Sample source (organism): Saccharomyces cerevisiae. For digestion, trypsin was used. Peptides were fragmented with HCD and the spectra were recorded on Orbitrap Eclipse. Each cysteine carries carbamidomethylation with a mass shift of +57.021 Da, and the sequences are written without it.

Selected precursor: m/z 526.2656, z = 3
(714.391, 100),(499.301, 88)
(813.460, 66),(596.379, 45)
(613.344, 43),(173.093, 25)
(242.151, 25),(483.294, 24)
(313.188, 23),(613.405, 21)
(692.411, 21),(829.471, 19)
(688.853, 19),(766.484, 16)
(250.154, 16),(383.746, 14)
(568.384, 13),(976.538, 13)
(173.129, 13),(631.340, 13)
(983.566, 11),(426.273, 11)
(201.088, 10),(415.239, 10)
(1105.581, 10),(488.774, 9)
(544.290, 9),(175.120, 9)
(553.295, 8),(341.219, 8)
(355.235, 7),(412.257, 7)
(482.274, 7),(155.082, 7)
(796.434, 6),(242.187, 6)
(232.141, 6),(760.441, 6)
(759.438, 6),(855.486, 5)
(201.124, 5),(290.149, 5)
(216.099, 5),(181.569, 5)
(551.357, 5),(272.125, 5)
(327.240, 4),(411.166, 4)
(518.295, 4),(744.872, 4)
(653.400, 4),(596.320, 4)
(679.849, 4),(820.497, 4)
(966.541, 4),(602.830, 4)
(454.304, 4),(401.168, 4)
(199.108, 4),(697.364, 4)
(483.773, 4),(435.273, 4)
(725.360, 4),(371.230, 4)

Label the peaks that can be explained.
175.120  y1 +R
435.273  y3 +LF
692.411  y5 +SK[Acetyl]
829.471  y6 +H
415.239  y6++
976.538  y7 +F
488.774  y7++
1105.581  y8 +E
553.295  y8++
602.830  y9++ +V
631.340  y10++ +G
688.853  y11++ +D
201.088  b2 +AE
544.290  y8-H2O++
679.849  y11-H2O++
173.093  a2
272.125  internal DGV
371.230  internal SK[Acetyl]L
401.168  internal EDGV
518.295  internal SK[Acetyl]LF

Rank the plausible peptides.
1) AEDGVEFHSK[Acetyl]LFR [very high]

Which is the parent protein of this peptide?
Oxysterol-binding protein homolog 7 (OSH7, P38755), residues 366 to 378.

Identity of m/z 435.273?
m/z 435.273 is assigned as y3, that is, the last 3 residues (LFR), charge 1+.

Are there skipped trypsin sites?
No, none.

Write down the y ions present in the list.
y1, y3, y5, y6, y7, y8, y9, y10 and y11.